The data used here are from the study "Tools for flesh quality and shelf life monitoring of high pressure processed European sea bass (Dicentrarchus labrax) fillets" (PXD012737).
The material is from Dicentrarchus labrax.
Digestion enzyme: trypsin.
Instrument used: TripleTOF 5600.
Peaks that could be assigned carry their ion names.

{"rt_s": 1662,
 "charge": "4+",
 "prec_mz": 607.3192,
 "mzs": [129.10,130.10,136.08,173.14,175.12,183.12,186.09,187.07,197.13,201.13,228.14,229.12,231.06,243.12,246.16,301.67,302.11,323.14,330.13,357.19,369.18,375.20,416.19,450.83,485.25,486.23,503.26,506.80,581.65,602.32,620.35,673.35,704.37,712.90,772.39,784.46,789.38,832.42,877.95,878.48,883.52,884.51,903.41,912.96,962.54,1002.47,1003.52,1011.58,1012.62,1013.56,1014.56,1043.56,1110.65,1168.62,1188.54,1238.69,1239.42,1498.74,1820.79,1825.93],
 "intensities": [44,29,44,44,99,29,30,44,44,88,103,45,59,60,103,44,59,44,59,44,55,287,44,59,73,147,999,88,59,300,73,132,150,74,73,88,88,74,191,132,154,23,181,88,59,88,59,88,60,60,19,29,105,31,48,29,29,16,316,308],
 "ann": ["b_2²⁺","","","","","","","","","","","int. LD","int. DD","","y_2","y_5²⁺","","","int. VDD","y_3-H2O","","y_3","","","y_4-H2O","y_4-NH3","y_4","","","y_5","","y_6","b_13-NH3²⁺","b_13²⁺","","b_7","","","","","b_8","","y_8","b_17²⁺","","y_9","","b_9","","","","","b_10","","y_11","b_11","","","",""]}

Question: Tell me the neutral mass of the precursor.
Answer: Evaluating 4 × (m/z − 1.00728) gives 2425.248 Da.

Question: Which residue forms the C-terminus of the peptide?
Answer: R (arginine).

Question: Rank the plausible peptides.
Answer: KKLDADLVQVQGEVDDAVQEAR
Match probability: 99%

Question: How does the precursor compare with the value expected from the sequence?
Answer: Theoretical m/z 607.3185; mass error +1.2 ppm.

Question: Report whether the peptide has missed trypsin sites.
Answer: Missed sites: 2, after K1 and K2.